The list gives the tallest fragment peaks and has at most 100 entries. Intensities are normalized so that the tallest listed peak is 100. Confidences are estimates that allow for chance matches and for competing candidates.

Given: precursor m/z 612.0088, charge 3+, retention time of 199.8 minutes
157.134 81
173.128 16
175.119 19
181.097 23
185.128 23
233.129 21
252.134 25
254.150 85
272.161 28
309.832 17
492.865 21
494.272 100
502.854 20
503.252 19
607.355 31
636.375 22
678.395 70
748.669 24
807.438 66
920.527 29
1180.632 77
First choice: none found
Neutral mass: 1833.005 Da

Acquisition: Recorded for this sample: organism: Trichodesmium; material: colonies of mixed morphology; setting: open ocean surface, subtropical Atlantic; extract: SDS protein extract, tryptic digest. The digestion used trypsin. The mass spectrometer used for acquisition was Q Exactive HF.